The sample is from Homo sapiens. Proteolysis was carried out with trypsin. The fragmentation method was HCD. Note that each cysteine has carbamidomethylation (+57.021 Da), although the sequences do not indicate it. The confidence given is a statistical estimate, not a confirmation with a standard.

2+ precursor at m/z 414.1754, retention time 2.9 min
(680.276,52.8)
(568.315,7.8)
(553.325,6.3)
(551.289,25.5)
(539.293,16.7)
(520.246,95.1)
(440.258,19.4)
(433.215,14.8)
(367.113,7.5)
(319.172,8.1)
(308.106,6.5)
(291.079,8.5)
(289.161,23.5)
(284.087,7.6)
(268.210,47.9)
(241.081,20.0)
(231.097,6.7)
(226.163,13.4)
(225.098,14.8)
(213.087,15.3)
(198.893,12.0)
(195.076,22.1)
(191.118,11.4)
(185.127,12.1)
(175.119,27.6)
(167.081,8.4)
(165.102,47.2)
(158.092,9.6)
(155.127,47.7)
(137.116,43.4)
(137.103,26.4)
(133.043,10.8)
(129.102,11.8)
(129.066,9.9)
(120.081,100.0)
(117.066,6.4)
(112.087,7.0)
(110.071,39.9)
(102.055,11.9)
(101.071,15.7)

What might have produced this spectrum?
FCSNSGR [99%]

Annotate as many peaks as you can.
112.09 -> imm. R-NH3; 120.08 -> imm. F; 133.04 -> imm. C(cam); 158.09 -> y1-NH3; 175.12 -> y1; 308.11 -> b2; 319.17 -> y3; 433.22 -> y4; 520.25 -> y5; 680.28 -> y6

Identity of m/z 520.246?
m/z 520.246 is labelled y5, which refers to the last 5 residues (SNSGR), charge 1+.

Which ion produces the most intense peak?
The peak at m/z 120.081 comes from imm. F, that is, the immonium ion of phenylalanine.

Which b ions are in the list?
b2.